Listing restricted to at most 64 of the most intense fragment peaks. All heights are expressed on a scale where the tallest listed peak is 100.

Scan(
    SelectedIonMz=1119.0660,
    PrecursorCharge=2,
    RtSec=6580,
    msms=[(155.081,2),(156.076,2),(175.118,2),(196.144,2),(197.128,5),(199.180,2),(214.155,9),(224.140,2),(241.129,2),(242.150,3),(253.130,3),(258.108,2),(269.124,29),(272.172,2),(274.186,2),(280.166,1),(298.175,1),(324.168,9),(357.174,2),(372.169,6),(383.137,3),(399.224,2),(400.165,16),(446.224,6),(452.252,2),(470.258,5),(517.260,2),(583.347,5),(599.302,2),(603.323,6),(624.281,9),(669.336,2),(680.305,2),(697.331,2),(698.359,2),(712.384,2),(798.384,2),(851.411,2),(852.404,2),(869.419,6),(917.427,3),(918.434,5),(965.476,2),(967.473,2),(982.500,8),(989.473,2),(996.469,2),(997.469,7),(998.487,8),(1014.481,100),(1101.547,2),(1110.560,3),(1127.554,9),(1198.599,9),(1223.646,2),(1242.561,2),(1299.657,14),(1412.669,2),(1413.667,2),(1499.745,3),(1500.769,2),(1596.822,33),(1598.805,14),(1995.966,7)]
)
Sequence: QIPGNMPSLTAIPPGC[Carbamidomethyl]PFSPR
Assignment confidence: 0.99
Other possibilities: none
Modifications: carbamidomethylation on C16 | Formula: C99H157N27O28S2 | Calculated monoisotopic mass: 2236.1133 Da | Intensity explained: 72% | Backbone bonds with an ion: 11 of 20 | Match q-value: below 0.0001 | From protein: Oligopeptide/dipeptide ABC transporter, ATP-binding protein (SPO3777, Q5LLY8) | Location: 281-301 | Neutral mass: 2236.117 Da | Order taken from the database: Q1-I2, P3-M6, S8-L9, P14-C16, P17-S19
Labelled peaks: 155.081 = internal PG, 175.118 = y1+, 214.155 = a2+, 224.140 = b2-H2O+, 242.150 = b2+, 269.124 = internal PGN, 272.172 = y2+, 280.166 = internal PSL-H2O, 298.175 = internal PSL, 399.224 = internal PSLT, 400.165 = internal PGNM, 470.258 = internal PSLTA, 583.347 = internal PSLTAI, 603.323 = y5+, 624.281 = b6-NH3+, 698.359 = y13-NH3++, 917.427 = y8+, 989.473 = y19-H2O++, 996.469 = y9-H2O+, 997.469 = y9-NH3+, 998.487 = y19++, 1014.481 = y9+, 1110.560 = b11+, 1127.554 = y10+, 1198.599 = y11+, 1223.646 = b12+, 1299.657 = y12+, 1499.745 = y14+, 1596.822 = y15+, 1995.966 = y19+

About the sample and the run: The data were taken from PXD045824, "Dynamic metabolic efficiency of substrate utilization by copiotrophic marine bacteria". The study covers Alteromonas macleodii and Ruegeria pomeroyi DSS-3. Peptides were generated by digestion with trypsin. Instrument | Orbitrap Fusion.